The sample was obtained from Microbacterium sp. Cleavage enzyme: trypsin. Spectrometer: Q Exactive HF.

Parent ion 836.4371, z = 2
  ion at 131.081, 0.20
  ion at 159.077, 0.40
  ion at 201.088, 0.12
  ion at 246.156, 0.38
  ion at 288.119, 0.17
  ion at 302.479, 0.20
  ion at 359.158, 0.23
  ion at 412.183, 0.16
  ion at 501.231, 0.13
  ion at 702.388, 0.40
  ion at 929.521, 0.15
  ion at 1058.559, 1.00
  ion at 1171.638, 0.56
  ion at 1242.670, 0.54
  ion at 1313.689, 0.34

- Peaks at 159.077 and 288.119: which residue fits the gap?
  Gap: 129.042 | Match: glutamate (E) | Residue mass: 129.043

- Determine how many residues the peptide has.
  Length: 16 residues.

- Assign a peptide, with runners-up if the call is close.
  SAEAAAIEQVKQAEAR 0.99

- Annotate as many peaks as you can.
  y2 = 246.156, y6 = 702.388, y8 = 929.521, y9 = 1058.559, y10 = 1171.638, y11 = 1242.670, b2 = 159.077, b3 = 288.119, b4 = 359.158, b6 = 501.231, b5-H2O = 412.183, a2 = 131.081, internal-AE = 201.088

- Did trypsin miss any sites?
  Total missed: 1 (after K11).

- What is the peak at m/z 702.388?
  The ion y6 gives the peak at m/z 702.388; it corresponds to the last 6 residues (KQAEAR), charge 1+.

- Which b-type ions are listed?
  b2, b3, b4 and b6.